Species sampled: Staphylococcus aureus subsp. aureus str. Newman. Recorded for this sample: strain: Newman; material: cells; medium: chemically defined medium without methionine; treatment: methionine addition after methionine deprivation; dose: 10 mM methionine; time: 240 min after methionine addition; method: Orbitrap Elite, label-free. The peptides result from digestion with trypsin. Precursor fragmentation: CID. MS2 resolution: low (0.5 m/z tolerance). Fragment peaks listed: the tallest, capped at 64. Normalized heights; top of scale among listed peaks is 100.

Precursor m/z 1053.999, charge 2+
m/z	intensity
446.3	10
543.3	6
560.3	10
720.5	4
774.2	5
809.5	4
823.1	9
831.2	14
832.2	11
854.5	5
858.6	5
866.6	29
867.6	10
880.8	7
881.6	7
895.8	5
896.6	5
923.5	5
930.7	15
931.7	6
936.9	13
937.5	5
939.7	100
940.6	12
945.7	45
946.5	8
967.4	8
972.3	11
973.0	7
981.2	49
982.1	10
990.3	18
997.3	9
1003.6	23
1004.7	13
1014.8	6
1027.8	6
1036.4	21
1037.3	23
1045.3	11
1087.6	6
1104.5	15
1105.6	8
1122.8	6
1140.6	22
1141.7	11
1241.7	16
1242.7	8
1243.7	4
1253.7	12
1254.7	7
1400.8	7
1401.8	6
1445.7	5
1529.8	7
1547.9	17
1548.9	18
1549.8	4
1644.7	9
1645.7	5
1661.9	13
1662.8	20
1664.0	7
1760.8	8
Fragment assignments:
446.3  y4
809.5  y7
866.6  y8
1003.6  y9
1140.6  y10
1253.7  y11
1400.8  y12
1547.9  y13
1662.8  y14
939.7  y16(2+)
997.3  y17(2+)
560.3  b5
854.5  b7
967.4  b8
1104.5  b9
1241.7  b10
1445.7  b12
1661.9  b14
1760.8  b15
945.7  b16(2+)
981.2  b17(2+)
930.7  y16-H2O(2+)
543.3  b5-NH3
1087.6  b9-NH3
1644.7  b14-NH3 or y14-H2O
1045.3  prec-H2O(2+)
867.6  y8 isotope
1004.7  y9 isotope
1105.6  b9 isotope
1141.7  y10 isotope
1242.7  b10 isotope
1254.7  y11 isotope
1401.8  y12 isotope
1548.9  y13 isotope
1664.0  y14 isotope
Peptide call: NDSKDFFLHHGFTDVEAK
Reliability: almost certain, 99%
PTMs: none
Intensity explained: 69%
Backbone bonds with an ion: 15 of 17
Protein: Uncharacterized N-acetyltransferase SAV1176 (SAV1176, Q931T2)
Species: Staphylococcus aureus
Observed mass: 2105.983 Da